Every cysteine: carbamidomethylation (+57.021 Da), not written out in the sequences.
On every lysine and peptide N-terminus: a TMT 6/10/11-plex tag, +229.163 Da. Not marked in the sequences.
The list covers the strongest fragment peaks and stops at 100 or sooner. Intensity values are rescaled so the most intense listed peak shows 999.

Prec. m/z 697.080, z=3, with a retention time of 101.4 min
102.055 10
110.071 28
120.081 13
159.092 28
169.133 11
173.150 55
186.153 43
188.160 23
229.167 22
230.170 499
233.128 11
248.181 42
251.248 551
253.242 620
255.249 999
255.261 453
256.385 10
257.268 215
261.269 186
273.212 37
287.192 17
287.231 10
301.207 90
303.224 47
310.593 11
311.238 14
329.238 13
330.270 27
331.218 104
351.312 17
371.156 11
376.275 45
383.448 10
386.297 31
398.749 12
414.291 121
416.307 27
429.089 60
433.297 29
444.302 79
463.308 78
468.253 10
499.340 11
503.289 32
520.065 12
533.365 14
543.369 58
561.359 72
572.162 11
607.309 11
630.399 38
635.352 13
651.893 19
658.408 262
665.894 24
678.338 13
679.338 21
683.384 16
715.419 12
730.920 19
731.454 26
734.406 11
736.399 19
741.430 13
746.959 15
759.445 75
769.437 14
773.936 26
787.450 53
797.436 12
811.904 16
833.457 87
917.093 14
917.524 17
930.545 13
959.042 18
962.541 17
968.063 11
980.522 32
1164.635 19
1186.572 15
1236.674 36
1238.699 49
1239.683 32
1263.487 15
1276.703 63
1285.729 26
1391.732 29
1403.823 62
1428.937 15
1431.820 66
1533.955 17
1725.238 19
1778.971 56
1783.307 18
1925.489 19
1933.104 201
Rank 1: TLVSEWKEPQGK (confidence 99%)
Modifications: only the fixed ones | Explained intensity: 25% | Cleavages seen: 10 of 11 | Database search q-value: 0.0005
Fragment ions: Imm-E 102.055; Imm-W 159.092; whole tag 230.170; a1 303.224; b1 331.218; y1 376.275; a2 416.307; y2 433.297; b2 444.302; b3 543.369; y3 561.359; b4 630.399; b7^2 651.893; y4 658.408; y7^2 665.894; a5 731.454; b5-H2O 741.430; b5 759.445; y5-H2O 769.437; y9^2 773.936; y5 787.450; a8 1403.823; b8 1431.820

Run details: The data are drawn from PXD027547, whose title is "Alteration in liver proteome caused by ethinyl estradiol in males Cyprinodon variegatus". The analysed material came from Cyprinodon variegatus. Sample conditions: run type: fraction series; material: liver; sex: male; TMT mix: 5 ethinyl estradiol 100 ng/L pools and 5 solvent control (DMSO) pools; time: 7 days exposure. Proteolysis: trypsin. The instrument in this experiment was LTQ Orbitrap Elite.